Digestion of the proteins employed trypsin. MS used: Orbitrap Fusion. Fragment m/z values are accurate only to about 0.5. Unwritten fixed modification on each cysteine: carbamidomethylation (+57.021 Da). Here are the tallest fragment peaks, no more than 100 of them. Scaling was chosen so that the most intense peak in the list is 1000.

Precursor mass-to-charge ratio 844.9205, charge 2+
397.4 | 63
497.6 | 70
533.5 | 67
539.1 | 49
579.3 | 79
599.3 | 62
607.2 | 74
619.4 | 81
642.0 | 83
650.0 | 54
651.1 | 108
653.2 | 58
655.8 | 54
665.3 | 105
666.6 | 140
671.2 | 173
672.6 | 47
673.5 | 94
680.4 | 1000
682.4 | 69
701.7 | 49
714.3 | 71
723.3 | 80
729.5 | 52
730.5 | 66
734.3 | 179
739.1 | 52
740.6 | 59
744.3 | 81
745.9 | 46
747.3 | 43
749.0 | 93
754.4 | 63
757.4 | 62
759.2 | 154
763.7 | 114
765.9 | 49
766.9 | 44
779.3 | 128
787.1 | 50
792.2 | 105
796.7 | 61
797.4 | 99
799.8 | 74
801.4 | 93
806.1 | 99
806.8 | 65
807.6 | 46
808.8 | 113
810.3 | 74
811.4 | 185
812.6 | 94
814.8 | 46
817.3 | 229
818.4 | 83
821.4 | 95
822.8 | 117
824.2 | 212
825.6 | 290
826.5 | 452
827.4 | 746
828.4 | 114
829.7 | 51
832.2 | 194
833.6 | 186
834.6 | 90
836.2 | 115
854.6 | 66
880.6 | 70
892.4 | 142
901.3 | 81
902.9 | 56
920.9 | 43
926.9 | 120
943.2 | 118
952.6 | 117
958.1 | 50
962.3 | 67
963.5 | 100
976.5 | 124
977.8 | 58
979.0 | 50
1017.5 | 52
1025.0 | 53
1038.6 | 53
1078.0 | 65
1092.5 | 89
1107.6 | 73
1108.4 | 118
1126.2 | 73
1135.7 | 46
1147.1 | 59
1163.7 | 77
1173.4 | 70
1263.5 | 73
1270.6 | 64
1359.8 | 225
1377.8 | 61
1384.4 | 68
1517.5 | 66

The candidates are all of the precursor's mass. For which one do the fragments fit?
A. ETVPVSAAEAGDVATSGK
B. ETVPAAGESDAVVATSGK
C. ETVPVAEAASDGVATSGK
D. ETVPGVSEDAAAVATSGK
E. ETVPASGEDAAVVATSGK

Answer: C

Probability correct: 0.99
Explained peaks: [(619.4, "y(7)"), (734.3, "y(8)"), (821.4, "y(9)"), (892.4, "y(10)"), (963.5, "y(11)"), (1092.5, "y(12)"), (1359.8, "y(15)"), (680.4, "y(15)++"), (797.4, "b(8)"), (579.3, "b(6)-H2O"), (779.3, "b(8)-H2O"), (836.2, "precursor-H2O++")]